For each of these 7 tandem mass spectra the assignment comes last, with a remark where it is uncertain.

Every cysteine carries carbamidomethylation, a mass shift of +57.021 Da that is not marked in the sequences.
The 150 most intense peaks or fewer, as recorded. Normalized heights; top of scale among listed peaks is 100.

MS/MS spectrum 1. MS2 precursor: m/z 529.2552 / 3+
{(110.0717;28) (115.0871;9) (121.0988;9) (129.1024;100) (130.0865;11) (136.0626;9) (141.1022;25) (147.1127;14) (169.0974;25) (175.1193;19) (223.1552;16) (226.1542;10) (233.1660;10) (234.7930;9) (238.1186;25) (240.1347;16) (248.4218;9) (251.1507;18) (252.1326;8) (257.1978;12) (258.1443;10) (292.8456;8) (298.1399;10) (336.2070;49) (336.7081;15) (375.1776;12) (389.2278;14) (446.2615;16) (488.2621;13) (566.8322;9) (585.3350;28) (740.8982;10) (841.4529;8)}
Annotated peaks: -
Candidate peptides: unidentified

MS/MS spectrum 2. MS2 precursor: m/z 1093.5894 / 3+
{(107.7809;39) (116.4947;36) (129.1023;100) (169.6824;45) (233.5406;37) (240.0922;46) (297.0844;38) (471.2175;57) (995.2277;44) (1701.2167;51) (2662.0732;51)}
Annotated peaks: -
Candidate peptides: no reliable match

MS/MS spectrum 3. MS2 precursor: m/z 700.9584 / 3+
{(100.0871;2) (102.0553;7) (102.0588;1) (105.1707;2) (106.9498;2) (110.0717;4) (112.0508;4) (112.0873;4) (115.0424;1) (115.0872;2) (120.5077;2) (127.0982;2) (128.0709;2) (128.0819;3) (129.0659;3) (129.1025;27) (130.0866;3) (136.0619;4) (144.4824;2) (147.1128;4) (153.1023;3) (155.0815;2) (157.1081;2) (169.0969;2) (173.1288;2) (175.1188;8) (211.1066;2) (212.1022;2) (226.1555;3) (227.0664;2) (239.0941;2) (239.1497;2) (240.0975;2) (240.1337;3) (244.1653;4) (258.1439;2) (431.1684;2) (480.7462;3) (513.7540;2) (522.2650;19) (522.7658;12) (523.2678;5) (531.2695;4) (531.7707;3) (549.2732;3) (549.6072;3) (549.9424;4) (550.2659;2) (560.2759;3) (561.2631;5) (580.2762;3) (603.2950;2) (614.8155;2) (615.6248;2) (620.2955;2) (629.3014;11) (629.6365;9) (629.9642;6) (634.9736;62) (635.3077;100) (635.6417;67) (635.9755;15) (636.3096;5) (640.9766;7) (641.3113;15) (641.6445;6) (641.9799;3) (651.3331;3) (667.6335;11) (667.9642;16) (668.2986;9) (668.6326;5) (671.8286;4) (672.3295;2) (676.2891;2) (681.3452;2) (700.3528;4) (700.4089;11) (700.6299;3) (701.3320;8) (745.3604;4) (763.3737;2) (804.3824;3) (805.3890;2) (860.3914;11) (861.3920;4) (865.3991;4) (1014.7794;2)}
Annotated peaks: -
Candidate peptides: no reliable match

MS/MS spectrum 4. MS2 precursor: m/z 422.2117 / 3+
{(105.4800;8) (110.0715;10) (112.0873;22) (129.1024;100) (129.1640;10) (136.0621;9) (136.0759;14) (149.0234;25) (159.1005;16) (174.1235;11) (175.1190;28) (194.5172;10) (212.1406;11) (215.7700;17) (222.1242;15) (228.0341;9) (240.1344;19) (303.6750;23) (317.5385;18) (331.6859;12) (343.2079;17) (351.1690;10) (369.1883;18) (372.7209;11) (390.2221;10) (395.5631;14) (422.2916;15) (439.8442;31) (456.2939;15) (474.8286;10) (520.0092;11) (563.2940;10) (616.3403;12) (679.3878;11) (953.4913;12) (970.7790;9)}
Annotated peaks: -
Candidate peptides: no reliable match

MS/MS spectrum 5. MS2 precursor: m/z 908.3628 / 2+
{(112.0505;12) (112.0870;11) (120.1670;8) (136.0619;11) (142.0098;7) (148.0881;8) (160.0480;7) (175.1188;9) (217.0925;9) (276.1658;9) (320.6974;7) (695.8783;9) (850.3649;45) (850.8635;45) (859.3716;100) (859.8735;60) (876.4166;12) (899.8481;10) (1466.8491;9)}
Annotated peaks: -
Candidate peptides: no reliable match

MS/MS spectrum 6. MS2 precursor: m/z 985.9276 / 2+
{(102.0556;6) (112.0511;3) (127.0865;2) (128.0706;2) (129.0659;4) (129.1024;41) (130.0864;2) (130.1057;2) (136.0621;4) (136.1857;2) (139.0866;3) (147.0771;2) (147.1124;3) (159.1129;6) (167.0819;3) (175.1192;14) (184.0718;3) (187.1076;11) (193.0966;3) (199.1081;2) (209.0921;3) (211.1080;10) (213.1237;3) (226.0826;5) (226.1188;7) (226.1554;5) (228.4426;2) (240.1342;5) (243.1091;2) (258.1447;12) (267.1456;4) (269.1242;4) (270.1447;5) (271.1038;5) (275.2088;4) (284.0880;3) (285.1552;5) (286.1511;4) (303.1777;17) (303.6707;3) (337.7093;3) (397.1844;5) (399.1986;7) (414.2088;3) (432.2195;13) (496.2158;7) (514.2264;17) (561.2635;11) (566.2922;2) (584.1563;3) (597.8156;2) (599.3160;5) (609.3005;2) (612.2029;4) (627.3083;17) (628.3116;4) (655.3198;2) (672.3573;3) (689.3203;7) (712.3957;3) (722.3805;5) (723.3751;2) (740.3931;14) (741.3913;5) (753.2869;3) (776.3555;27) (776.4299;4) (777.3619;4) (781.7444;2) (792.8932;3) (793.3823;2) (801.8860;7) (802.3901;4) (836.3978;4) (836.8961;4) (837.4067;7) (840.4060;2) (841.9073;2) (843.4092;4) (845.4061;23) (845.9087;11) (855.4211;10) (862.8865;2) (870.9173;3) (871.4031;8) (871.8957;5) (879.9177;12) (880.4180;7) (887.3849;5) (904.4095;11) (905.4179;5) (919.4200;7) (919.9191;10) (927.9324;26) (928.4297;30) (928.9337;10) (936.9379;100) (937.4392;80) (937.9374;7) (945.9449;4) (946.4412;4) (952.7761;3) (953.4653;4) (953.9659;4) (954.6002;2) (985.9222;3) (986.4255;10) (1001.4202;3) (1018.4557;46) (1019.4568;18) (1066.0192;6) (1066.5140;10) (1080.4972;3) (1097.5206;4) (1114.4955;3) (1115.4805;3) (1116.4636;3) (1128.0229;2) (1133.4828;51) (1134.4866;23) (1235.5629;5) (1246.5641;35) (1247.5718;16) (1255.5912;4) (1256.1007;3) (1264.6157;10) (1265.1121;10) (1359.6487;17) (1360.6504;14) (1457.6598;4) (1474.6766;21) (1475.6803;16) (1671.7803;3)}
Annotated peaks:
Imm-E: 102.0556
y1: 175.1192
b3-H3PO4: 184.0718
internal-NQ: 243.1091
b4-H3PO4: 271.1038
y2-NH3: 286.1511
y2: 303.1777
b5-H3PO4: 399.1986
y3-H2O: 414.2088
y3: 432.2195
b6-H3PO4: 514.2264
y4: 561.2635
b6: 612.2029
b7-H3PO4: 627.3083
b7-H3PO4 isotope: 628.3116
y5: 689.3203
b8-H3PO4: 740.3931
b8-H3PO4 isotope: 741.3913
y6: 776.3555
y6 isotope: 777.3619
y13-NH3^2+: 793.3823
y13^2+: 801.8860
y13^2+ isotope: 802.3901
y14-H2O^2+: 836.3978
y14-H2O^2+ isotope: 836.8961
y14^2+: 845.4061
y14^2+ isotope: 845.9087
b9-H3PO4: 855.4211
y15-H3PO4^2+: 879.9177
y15-H3PO4^2+ isotope: 880.4180
y7-NH3: 887.3849
y7: 904.4095
y7 isotope: 905.4179
precursor-H3PO4^2+: 936.9379
precursor-H3PO4^2+ isotope: 937.4392
precursor-H3PO4^2+ 2nd isotope: 937.9374
precursor^2+: 985.9222
y8-NH3: 1001.4202
y8: 1018.4557
y8 isotope: 1019.4568
b11-H3PO4: 1097.5206
y9-H2O: 1115.4805
y9-NH3: 1116.4636
y9: 1133.4828
y9 isotope: 1134.4866
y10: 1246.5641
y10 isotope: 1247.5718
y11: 1359.6487
y11 isotope: 1360.6504
y12-NH3: 1457.6598
y12: 1474.6766
y12 isotope: 1475.6803
y14-H2O: 1671.7803
Candidate peptides:
* GGS(+79.97)SKDLLDNQSQEEQR - 60%
* GGSS(+79.97)KDLLDNQSQEEQR - 40%
The fragments leave the site open.

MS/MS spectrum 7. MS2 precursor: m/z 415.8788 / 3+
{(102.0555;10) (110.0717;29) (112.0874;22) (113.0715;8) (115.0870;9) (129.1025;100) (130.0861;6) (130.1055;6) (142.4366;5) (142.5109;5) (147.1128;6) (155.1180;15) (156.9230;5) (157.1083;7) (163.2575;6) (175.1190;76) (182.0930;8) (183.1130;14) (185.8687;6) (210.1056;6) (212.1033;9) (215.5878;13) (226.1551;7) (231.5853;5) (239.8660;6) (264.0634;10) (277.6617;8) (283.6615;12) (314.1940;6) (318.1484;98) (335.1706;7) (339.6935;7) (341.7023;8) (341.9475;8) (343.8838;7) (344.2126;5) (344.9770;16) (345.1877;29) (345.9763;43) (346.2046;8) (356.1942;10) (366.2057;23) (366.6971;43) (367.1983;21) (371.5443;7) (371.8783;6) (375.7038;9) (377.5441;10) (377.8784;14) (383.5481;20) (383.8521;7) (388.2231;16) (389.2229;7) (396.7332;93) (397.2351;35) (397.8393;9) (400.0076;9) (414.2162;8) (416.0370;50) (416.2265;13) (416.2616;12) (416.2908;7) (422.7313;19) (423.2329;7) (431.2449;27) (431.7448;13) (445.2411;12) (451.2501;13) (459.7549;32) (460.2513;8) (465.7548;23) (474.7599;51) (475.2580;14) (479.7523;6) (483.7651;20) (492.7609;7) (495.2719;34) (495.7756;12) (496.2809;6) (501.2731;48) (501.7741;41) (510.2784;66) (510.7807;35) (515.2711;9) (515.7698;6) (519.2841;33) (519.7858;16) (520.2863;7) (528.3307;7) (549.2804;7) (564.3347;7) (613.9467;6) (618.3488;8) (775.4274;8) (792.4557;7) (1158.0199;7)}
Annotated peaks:
Imm-H: 110.0717
Imm-R-NH3: 112.0874
y1-H2O: 157.1083
y1: 175.1190
b2-NH3: 183.1130
y2-NH3: 314.1940
y5-NH3^2+: 339.6935
b4-H3PO4: 356.1942
y6-NH3^2+: 388.2231
y6^2+: 396.7332
y6^2+ isotope: 397.2351
y7-H3PO4^2+: 431.2449
y7-H3PO4^2+ isotope: 431.7448
y3-NH3: 451.2501
y8-H3PO4^2+: 474.7599
y8-H3PO4^2+ isotope: 475.2580
y9-H3PO4^2+: 510.2784
y9-H3PO4^2+ isotope: 510.7807
y4-NH3: 564.3347
internal-PNLHR: 618.3488
y6-NH3: 775.4274
y6: 792.4557
Candidate peptides:
* KASS(+79.97)PNLHRR - 95%

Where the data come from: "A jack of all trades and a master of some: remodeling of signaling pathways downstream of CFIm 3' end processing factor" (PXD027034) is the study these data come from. Sampled organism(s): Homo sapiens. The study examines the signalling pathways downstream of the mammalian 3' end processing factor CFIm. Human cell lines with siRNA knockdown or stable overexpression of CFIm25 (NUDT21) or CFIm68 (CPSF6) were profiled by multi-omics, including TMT-labelled proteome and phosphoproteome analysis. These runs are phosphopeptide-enriched TMT pools that each combine several conditions. Urea lysis, reduction and alkylation, Lys-C/trypsin digestion, C18 desalting, TMT 6-plex labelling, IMAC phosphopeptide enrichment; nano-LC C18 90 min gradient, Q Exactive HF, top-10 data-dependent acquisition. These spectra were measured on Q Exactive HF.